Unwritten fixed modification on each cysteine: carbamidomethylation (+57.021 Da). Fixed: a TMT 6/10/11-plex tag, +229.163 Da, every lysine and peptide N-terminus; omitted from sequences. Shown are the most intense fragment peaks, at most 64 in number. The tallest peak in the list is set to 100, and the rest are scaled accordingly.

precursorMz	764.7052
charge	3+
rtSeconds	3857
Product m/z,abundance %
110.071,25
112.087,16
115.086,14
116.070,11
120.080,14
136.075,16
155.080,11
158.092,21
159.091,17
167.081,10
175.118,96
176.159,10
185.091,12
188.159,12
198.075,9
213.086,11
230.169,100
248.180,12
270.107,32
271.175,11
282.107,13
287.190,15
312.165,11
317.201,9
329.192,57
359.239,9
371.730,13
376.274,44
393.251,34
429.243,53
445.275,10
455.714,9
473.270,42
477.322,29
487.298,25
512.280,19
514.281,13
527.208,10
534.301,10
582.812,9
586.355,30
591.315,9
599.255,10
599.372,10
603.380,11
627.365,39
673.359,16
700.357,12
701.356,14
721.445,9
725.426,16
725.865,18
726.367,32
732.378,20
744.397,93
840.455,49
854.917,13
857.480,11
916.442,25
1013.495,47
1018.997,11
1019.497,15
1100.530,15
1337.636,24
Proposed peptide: GWLRDPS[Phospho]ASPGDAGEQAIR, probability 98%
Elemental formula: C92[13C]4H152N28[15N]O34P
Matched intensity: 62%
Protein: Vinculin (VCL, P18206)
Residues: 282-300
Taxon: Homo sapiens
Neutral mass: 2291.094 Da
Marked peaks: 230.169: whole tag, 175.118: y1, 744.397: y7, 429.243: b5^2, 840.455: b5-17, 1013.495: y10, 473.270: b2, 270.107: internal-PGD, 586.355: b3, 487.298: y4, 916.442: y9, 1337.636: y14-98, 158.092: y1-17, 512.280: b7-98^2, 725.865: b12-98^2, 159.091: immonium W, 725.426: b4-17, 112.087: immonium R-17, 673.359: y6, 287.190: b1, 1100.530: y11, 371.730: b4^2, 185.091: internal-SP, 155.080: internal-PG, 271.175: y2-17, 857.480: b5, 213.086: internal-DP, 167.081: internal-SP-18, 527.208: internal-PGDAGE, 445.275: a2, 591.315: b9-98^2, 359.239: y3

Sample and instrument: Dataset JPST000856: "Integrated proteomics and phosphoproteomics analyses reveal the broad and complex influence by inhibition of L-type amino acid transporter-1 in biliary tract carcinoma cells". Organism of origin: Homo sapiens. Sample details: strain: KKU-100; material: biliary tract cancer cells; extract: IMAC phosphopeptide enrichment. Enzyme: trypsin. Measurements were performed with Q Exactive as the instrument.